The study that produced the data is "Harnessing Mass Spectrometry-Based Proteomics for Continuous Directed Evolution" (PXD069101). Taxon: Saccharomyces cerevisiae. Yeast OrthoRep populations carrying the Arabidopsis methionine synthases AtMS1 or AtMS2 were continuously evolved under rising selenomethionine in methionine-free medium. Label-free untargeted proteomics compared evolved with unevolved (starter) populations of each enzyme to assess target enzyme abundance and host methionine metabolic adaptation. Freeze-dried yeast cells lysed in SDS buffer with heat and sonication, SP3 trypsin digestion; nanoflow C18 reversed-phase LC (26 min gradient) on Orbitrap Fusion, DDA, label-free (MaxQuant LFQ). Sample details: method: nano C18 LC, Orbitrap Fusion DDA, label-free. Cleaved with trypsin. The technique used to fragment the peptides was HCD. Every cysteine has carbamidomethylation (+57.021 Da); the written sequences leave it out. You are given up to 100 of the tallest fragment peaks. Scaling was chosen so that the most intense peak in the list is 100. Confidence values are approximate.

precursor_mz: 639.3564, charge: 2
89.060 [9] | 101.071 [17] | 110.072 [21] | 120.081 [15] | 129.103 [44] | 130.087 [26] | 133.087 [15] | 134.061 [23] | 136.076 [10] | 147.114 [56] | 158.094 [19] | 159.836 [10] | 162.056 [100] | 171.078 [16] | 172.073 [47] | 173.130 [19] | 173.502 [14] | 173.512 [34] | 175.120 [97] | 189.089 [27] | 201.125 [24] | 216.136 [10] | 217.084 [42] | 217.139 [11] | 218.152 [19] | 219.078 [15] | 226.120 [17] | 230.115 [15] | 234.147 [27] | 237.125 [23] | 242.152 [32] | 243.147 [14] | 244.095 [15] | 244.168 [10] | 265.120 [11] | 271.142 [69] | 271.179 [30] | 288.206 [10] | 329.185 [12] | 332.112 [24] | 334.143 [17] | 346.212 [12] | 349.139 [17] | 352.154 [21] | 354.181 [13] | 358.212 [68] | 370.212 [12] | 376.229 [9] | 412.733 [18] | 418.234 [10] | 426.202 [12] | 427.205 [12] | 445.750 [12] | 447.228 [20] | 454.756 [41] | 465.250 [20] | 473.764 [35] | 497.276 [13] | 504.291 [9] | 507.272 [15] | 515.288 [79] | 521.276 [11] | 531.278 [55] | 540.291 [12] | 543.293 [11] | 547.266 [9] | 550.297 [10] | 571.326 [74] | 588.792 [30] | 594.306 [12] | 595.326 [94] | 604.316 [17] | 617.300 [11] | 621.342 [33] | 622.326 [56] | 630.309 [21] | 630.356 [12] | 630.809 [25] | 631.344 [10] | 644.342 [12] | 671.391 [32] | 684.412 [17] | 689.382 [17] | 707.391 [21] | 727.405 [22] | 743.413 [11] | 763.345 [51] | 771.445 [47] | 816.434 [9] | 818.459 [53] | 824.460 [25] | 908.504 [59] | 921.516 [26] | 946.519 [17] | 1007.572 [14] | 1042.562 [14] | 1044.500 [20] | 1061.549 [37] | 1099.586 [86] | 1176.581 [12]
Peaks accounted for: 101.071: Imm-Q; 110.072: Imm-H; 129.103: y1-H2O; 130.087: y1-NH3; 147.114: y1; 172.073: b2; 201.125: y2-NH3; 218.152: y2; 243.147: a3; 271.142: b3; 329.185: y3-NH3; 346.212: y3; 354.181: internal-PQQ; 370.212: b4; 445.750: y8-H2O²⁺; 454.756: y8²⁺; 504.291: y9²⁺; 507.272: b5; 571.326: y5; 594.306: b6; 630.356: prec-H2O²⁺; 684.412: y6; 689.382: b7-H2O; 707.391: b7; 771.445: y7; 908.504: y8; 1007.572: y9; 1042.562: b10-H2O
Proposed peptide: GNVVHSLPQQAK (confidence 99%)
Modified residues: none
Chemical formula: C55H92N18O17
Theoretical neutral mass: 1276.6888 Da
Precursor mass error: +7.4 ppm
Share of listed intensity explained: 29%
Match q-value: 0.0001
From protein: Eukaryotic translation initiation factor 2A (YGR054W, P53235)
Position in protein: 324-335
Residues the ladder does not order: G1-N2, P8-Q9